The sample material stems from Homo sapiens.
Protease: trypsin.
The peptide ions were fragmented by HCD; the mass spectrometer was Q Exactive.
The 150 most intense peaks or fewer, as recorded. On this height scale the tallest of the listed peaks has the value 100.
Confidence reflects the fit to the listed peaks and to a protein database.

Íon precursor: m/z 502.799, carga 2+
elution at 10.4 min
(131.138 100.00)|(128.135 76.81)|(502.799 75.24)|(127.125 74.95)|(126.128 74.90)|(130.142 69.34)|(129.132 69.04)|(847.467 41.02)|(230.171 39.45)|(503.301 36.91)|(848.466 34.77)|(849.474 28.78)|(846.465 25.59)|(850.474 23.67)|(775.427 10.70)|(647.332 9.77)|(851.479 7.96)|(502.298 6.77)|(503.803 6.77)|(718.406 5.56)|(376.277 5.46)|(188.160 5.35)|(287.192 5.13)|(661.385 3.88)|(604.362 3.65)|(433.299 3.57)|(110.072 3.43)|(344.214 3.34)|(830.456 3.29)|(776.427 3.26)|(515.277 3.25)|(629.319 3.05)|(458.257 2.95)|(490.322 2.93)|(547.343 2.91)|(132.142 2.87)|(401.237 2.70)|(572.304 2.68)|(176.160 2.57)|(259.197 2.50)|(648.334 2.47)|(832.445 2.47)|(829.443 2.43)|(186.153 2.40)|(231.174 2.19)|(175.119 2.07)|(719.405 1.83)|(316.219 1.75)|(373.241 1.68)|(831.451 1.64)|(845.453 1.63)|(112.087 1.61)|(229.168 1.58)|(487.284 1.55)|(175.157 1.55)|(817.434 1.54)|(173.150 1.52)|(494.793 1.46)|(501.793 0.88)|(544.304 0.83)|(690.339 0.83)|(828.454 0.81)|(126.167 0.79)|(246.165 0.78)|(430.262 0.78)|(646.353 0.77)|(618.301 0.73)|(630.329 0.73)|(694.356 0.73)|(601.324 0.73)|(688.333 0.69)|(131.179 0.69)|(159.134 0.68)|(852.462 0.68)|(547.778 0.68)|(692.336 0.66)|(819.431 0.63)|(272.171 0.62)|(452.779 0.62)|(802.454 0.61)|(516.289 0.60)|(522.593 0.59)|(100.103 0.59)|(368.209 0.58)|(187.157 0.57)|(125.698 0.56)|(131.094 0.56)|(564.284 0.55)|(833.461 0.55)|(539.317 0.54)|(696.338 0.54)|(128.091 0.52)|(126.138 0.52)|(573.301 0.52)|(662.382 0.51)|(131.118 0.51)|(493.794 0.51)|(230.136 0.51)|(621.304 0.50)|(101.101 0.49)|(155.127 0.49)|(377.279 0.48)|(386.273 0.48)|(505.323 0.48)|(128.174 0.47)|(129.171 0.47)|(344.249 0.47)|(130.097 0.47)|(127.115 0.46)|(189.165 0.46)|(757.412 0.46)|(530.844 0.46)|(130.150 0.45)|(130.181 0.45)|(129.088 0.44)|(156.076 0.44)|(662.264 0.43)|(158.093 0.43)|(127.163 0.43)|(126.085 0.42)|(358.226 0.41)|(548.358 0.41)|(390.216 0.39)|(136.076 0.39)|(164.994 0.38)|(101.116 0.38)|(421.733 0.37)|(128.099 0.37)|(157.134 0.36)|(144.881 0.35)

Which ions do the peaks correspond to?
126.128 tag reporter; 127.125 tag reporter; 128.135 tag reporter; 129.132 tag reporter; 130.142 tag reporter; 131.138 tag reporter; 132.142 tag reporter iso1; 230.171 cleaved tag; 231.174 cleaved tag iso1; 259.197 a1; 287.192 b1; 316.219 a2; 344.214 b2; 373.241 a3; 376.277 y1; 377.279 y1 iso1; 401.237 b3; 430.262 a4; 433.299 y2; 458.257 b4; 487.284 a5; 490.322 y3; 493.794 precursor-H2O++; 502.799 precursor++; 503.301 precursor++ iso1; 503.803 precursor++ iso2; 515.277 b5; 544.304 a6; 547.343 y4; 572.304 b6; 601.324 a7; 604.362 y5; 629.319 b7; 661.385 y6; 662.382 y6 iso1; 718.406 y7; 719.405 y7 iso1

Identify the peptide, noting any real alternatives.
{"[TMT6plex]-GGGGGGGK[TMT6plex]": "firm"}